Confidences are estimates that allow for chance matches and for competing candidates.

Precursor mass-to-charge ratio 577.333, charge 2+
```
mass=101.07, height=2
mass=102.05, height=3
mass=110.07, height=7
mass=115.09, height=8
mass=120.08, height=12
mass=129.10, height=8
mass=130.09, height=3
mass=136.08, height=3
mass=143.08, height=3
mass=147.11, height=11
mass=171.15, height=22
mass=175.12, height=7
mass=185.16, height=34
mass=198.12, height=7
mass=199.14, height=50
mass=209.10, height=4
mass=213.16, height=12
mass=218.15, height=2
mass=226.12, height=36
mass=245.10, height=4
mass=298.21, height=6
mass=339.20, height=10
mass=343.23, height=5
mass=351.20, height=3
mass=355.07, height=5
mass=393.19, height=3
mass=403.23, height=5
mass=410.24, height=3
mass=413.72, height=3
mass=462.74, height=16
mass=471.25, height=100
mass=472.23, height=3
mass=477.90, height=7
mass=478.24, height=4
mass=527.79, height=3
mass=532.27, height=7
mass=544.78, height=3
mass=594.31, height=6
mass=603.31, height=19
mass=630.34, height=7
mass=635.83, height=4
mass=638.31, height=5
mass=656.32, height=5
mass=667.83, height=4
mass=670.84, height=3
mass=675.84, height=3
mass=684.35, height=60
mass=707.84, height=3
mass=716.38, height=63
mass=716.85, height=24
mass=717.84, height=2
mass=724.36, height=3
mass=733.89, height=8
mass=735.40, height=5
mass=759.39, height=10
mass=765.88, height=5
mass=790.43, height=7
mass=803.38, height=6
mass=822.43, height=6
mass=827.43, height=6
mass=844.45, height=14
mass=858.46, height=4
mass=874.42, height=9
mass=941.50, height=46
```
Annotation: y1 +K 147.11, y2 +A 218.15, y4 +AN 403.23, y5 +E 532.27, y6 +A 603.31, y8 +QL 844.45, y9 +P 941.50, y9^2+ 471.25, y10^2+ +L 527.79, b2 +VL 213.16, y1-H2O 129.10, y1-NH3 130.09, y8-NH3 827.43, y8-H2O^2+ 413.72, y9-NH3^2+ 462.74, a2 185.16, int(LPQ) 339.20, int(PQLA) 410.24, imm Q 101.07, imm E 102.05
Peptide call: VLPQLAEANAK - secure
Modified residues: none
Chemical formula: C51H88N14O16
Theoretical neutral mass: 1152.6503 Da
Bond coverage: 8 of 10
Measured neutral mass: 1152.651 Da
Likely interfering peptide: M[+15.9949]RPAPSFAVEGETPVK, 3+, precursor 577.96. Ions: y3 343.23, b4 472.23, y6 630.34, b6 656.32, y7 759.39, b7 803.38, y8 858.46, b8 874.42

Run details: The proteins underwent trypsin digestion. These are HCD spectra acquired on Orbitrap Exploris 480.